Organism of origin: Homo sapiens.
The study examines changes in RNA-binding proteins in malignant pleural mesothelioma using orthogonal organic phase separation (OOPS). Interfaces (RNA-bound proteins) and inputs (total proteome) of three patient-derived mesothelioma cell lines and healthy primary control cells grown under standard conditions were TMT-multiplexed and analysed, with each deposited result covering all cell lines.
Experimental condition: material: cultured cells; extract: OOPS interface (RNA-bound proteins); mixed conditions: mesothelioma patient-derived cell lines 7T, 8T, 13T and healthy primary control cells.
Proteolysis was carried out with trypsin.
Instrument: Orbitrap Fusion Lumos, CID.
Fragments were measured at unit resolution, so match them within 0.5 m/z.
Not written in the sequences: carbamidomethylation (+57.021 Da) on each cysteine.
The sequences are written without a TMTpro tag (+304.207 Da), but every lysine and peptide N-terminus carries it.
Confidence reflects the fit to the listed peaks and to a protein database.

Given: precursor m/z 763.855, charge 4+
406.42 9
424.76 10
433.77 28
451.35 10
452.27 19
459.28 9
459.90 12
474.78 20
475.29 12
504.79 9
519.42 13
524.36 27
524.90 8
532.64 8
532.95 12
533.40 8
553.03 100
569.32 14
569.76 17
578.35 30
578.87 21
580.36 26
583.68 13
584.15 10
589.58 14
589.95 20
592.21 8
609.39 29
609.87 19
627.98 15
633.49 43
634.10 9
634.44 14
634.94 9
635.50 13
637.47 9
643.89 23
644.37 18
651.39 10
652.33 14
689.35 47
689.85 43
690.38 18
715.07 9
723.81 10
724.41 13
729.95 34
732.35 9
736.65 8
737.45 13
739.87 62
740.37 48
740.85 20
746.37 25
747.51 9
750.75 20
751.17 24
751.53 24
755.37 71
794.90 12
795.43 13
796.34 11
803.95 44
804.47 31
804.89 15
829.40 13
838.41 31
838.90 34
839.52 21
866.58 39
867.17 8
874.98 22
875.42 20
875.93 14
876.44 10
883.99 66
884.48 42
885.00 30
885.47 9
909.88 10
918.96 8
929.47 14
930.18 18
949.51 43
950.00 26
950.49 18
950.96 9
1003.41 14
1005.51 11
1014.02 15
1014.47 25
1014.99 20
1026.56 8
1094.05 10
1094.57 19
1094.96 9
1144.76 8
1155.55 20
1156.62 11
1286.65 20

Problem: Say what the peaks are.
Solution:
451.35: y1 +K
553.03: y7(2+)
689.35: y9(2+) +CL
739.87: y10(2+) +T
803.95: y11(2+) +Q
883.99: y12(2+) +C
949.51: y13(2+) +M
633.49: y13(3+)
1014.02: y14(2+) +E
1094.05: y15(2+) +C
729.95: y15(3+)
1144.76: y16(2+) +T
452.27: b1 +F
580.36: b2 +Q
637.47: b3 +G
866.58: b5 +QT
1026.56: b6 +C
1155.55: b7 +E
1286.65: b8 +M
838.41: b11(2+) +CQT
1003.41: b14(2+) +CLG
609.39: a3 or y8(2+)
1156.62: b7 M+1

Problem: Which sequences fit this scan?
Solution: FQGQTCEMCQTCLGVCAEHK
Confidence: 0.99

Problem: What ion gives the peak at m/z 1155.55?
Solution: The ion observed at m/z 1155.55 is b7. It represents the first 7 residues (FQGQTCE), charge 1+.

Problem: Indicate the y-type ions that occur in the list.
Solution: y1, y7, y9, y10, y11, y12, y13, y14, y15 and y16.

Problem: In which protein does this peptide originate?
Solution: Integrin beta-1 (ITGB1, P05556), residues 625 to 644.

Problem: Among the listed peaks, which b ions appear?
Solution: b1, b2, b3, b5, b6, b7, b8, b11 and b14.